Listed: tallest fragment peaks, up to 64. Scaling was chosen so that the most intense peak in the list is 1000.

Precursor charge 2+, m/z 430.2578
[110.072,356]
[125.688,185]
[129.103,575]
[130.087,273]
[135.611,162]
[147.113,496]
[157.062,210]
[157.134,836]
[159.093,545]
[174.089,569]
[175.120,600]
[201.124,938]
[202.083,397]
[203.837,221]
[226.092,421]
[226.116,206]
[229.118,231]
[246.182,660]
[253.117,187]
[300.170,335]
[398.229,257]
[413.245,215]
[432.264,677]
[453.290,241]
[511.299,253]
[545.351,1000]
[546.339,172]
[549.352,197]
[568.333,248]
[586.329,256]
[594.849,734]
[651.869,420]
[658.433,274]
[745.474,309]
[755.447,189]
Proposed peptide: NSILWVK
Certainty: tentative, 50%
Alternatives: NSLLWVK (tentative, 50%)
Mass alone cannot separate the I and L versions.
Precursor neutral mass: 858.501 Da
Peak assignments (top candidate): 129.10: y1-H2O, 130.09: y1-NH3, 147.11: y1, 159.09: immonium W, 174.09: a2, 202.08: b2, 246.18: y2, 432.26: y3, 545.35: y4, 658.43: y5, 745.47: y6

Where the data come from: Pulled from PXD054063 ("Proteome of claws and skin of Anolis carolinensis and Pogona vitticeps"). The study covers Anolis carolinensis and Pogona vitticeps. Experimental condition: material: back skin. The proteins were cleaved with trypsin. For these measurements the instrument was Orbitrap Exploris 480 and fragmentation was done by HCD.